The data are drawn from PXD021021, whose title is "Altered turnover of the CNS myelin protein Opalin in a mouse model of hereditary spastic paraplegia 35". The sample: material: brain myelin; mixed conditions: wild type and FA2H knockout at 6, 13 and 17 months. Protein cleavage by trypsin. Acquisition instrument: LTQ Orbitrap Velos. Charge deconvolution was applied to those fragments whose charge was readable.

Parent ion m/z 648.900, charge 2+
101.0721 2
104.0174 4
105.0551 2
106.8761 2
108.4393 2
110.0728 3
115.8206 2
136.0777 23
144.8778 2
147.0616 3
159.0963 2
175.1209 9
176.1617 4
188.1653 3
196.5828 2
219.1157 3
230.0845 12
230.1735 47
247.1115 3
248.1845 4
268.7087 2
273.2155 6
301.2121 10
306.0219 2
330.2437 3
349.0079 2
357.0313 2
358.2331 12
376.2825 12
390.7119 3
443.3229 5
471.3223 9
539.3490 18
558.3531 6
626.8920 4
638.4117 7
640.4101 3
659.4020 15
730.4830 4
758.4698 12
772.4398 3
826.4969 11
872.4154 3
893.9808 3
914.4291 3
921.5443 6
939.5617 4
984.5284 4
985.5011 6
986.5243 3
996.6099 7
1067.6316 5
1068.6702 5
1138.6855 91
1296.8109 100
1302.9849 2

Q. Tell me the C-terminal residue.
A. Lysine, symbol K.

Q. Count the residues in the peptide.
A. The peptide is 8 residues long.

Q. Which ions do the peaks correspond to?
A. 1296.8109 = p, 230.1735 = tag ion, 136.0777 = Y immonium, 539.3490 = y2, 659.4020 = b5, 376.2825 = y1, 358.2331 = b2, 758.4698 = b6, 826.4969 = y5, 301.2121 = b1, 471.3223 = b3, 638.4117 = y3, 996.6099 = y7, 558.3531 = b4, 921.5443 = b7, 273.2155 = a1, 443.3229 = a3, 330.2437 = a2

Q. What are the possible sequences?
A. [+229.1629]-AGLSTVYK[+229.1629]
Chance of being right: 99%

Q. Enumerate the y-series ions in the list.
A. y1, y2, y3, y5 and y7.

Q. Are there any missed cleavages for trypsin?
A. Zero missed sites.

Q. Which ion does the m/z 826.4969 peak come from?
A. The annotation at m/z 826.4969 is y5, which stands for the last 5 residues (STVYK), charge 1+.